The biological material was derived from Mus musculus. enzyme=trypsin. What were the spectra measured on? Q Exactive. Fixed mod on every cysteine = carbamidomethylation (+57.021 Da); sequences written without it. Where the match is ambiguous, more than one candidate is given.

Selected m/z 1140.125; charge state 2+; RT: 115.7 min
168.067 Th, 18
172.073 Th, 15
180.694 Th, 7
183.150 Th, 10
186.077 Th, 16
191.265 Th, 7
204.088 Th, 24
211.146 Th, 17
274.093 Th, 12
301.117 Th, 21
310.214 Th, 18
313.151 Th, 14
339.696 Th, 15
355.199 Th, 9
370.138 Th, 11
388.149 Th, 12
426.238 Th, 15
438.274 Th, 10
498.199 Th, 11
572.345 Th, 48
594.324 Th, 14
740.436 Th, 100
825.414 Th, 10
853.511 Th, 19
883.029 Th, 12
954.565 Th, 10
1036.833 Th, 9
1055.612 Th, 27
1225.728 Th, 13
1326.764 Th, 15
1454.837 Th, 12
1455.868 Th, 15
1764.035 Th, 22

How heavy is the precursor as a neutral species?
2278.235 Da = 2 × (m/z − 1.00728).

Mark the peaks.
b2 at 172.073 | internal PL-CO at 183.150 | internal PL at 211.146 | b3 at 301.117 | internal PLV at 310.214 | internal SQP at 313.151 | b4-H2O at 370.138 | b4 at 388.149 | internal SQPL at 426.238 | internal QPLV at 438.274 | b5-H2O at 498.199 | y5 at 572.345 | y7 at 740.436 | b8 at 825.414 | y8 at 853.511 | y9 at 954.565 | y10 at 1055.612 | y12 at 1225.728 | y13 at 1326.764 | y14 at 1454.837 | y17 at 1764.035

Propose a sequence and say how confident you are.
NGESQPLVQTAVTTIPAPTNLK
ID confidence: high, 99%

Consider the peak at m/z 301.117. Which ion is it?
The identity of the m/z 301.117 peak is b3: the first 3 residues (NGE), charge 1+.